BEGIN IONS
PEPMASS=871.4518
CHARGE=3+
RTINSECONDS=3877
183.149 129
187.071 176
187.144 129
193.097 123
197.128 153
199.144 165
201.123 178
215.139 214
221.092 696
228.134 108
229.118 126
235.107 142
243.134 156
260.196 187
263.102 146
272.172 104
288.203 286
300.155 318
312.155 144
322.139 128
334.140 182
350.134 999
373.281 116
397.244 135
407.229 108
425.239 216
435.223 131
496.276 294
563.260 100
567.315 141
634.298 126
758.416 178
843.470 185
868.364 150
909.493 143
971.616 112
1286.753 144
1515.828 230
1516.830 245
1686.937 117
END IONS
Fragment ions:
b3: 350.134
b2: 221.092
int GEI: 300.155
y14 iso1: 1516.830
y14: 1515.828
int EI-CO: 215.139
y2: 260.196
y16^2: 843.470
int ADF: 334.140
y14^2: 758.416
int SL: 201.123
int GE: 187.071
int EI: 243.134
int DF: 263.102
y11: 1286.753
int DF-CO: 235.107
y3^2: 187.144
a3: 322.139
int LD: 229.118
a2: 193.097
y3: 373.281
y8: 971.616
int GLG: 228.134
Call: YGEIADFMGLGGDSLDEKVELLIK (good)
Formula: C117H186N26O39S
Precursor error: +9.4 ppm
Intensity explained: 66%
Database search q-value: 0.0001
Protein: Alcohol dehydrogenase, iron-dependent (adhE, C7GES6)
Precursor neutral mass: 2611.334 Da

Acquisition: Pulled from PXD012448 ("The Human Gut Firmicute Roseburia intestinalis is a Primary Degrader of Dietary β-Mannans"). Origin (species): Roseburia intestinalis L1-82. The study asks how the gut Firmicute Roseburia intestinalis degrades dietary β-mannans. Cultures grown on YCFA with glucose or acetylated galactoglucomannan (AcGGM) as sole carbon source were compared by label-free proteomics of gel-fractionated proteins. Mid-exponential cultures; bead-beating lysis, TCA precipitation, SDS-PAGE cut into five slices, in-gel tryptic digestion, C18 ZipTip desalting; nanoLC-MS/MS on Q Exactive; MaxQuant label-free quantification. Sample details: strain: L1-82; genome: PRJNA30005; medium: YCFA with 0.5% glucose; time: mid-exponential phase. Digest: trypsin. The measurements used Q Exactive as the mass spectrometer and HCD for fragmentation.